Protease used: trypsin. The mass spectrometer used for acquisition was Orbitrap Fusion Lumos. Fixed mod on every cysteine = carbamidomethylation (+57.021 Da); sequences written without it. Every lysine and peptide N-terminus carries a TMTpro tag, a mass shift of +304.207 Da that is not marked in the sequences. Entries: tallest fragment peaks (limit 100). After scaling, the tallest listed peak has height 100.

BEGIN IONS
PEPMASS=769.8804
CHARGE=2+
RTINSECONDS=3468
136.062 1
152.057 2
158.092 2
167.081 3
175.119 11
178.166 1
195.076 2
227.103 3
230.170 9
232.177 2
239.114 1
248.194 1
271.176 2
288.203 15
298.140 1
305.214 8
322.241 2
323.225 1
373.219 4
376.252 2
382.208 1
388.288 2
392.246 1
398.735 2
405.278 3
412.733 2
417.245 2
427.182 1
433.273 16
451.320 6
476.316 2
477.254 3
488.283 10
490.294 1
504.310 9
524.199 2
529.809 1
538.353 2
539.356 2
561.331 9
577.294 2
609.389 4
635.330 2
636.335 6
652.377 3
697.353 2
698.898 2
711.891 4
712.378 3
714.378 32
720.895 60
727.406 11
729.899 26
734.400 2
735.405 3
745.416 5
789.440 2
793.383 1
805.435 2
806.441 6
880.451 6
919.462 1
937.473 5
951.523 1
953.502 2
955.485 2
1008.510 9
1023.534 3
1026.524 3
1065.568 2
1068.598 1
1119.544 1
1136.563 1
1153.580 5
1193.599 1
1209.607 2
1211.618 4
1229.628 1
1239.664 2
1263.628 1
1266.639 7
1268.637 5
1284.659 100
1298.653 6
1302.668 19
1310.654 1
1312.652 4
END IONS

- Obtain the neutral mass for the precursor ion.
  First m/z − 1.00728, then × 2: 1537.746 Da.

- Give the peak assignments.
  175.12 [y1], 288.20 [y2], 417.25 [y3], 488.28 [y4], 714.38 [y6], 433.27 [b1], 504.31 [b2], 561.33 [b3], 158.09 [y1-NH3], 271.18 [y2-NH3], 697.35 [y6-NH3], 880.45 [y8-H3PO4], 937.47 [y9-H3PO4], 1008.51 [y10-H3PO4], 727.41 [b5-H3PO4], 953.50 [b7-H3PO4], 1153.58 [b9-H3PO4], 405.28 [a1], 476.32 [a2], 720.90 [precursor-H3PO4^2], 227.10 [int PE], 298.14 [int PEA], 427.18 [int PEAE], 305.21 [whole tag]

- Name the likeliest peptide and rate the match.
  QAGPS[Phospho]PEAELR (confident)